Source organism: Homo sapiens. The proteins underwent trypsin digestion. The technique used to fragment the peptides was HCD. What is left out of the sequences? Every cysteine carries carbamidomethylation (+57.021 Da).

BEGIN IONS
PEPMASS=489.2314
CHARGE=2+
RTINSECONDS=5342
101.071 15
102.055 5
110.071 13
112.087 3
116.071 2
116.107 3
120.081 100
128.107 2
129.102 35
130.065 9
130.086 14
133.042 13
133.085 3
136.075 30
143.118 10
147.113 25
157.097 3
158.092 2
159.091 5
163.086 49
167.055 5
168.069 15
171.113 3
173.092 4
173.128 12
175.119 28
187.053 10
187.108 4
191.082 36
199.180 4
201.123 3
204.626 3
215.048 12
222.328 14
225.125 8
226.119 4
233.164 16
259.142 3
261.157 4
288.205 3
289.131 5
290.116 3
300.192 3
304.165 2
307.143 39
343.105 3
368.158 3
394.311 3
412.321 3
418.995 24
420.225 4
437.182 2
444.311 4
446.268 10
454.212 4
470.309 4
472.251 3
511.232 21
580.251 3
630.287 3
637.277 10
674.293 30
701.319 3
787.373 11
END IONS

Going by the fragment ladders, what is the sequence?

The precursor has m/z 489.2314 and charge 2+, which gives a neutral mass of 976.448 Da.

y series, C-terminal end first, starting from the mass of water plus a proton (19.018):
y1 147.113: +128.095 = K
y2 307.143: +160.030 = C(+57.02)
y3 454.212: +147.069 = F
y4 511.232: +57.020 = G
y5 674.293: +163.061 = Y
y6 787.373: +113.080 = L/I
From the last y ion to the intact peptide (MH+): 190.08 = F with the terminal +43.01

b series from the N-terminal end, starting value H+ (1.007):
b1 191.082: +190.075 = F with the terminal +43.01
b2 304.165: +113.083 = L/I

The matched peptide is (carb)-FLYGFCK, calculated mass 976.448 Da. The steps do not tell L from I, so the letters chosen there are not shown by the ladders.

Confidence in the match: 99%
Peak labels: 120.081 (imm. F) | 163.086 (a1) | 307.143 (y2) | 191.082 (b1) | 129.102 (y1-H2O) | 136.075 (imm. Y) | 674.293 (y5) | 147.113 (y1) | 511.232 (y4) | 130.086 (y1-NH3) | 133.042 (imm. C(cam)) | 787.373 (y6) | 289.131 (y2-H2O) | 454.212 (y3) | 368.158 (int YGF) | 290.116 (y2-NH3) | 304.165 (b2) | 437.182 (y3-NH3)